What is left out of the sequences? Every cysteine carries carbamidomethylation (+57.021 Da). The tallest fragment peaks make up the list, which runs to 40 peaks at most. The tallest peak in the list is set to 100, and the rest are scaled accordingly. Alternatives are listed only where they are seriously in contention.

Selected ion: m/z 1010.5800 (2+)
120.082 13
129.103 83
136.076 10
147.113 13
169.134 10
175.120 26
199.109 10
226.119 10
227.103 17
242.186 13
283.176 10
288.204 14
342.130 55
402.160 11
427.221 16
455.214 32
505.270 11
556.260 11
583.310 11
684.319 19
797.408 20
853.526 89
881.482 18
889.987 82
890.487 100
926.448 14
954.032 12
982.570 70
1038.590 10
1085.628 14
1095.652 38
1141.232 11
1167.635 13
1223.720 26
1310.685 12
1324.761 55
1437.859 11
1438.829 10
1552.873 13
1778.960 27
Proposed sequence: LKPEDITQIQ(deam)PQQLVLR - 0.99
Molecular formula: C90H154N24O28
Theoretical neutral mass: 2019.1364 Da
Mass error: +4.5 ppm
Protein's organism: Homo sapiens
Observed mass: 2019.145 Da
Order not shown by the fragments: P3-E4, P11-V15
Labelled peaks:
* 175.120 = y1
* 288.204 = y2
* 853.526 = y7
* 982.570 = y8
* 1095.652 = y9
* 1223.720 = y10
* 1324.761 = y11
* 1437.859 = y12
* 1552.873 = y13
* 1778.960 = y15
* 889.987 = y15^2
* 954.032 = y16^2
* 242.186 = b2
* 583.310 = b5
* 1038.590 = b9
* 1167.635 = b10
* 881.482 = y15-NH3^2
* 199.109 = int PE-CO
* 226.119 = int PQ
* 227.103 = int PE
* 342.130 = int PED
* 455.214 = int PEDI
* 556.260 = int PEDIT
* 684.319 = int PEDITQ
* 890.487 = y15^2 13C

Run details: The sample was obtained from Homo sapiens. The sample: material: cells; extract: HLA class I bound peptides (immunoprecipitation); fraction: SCX fraction 2. The technique used to fragment the peptides was HCD.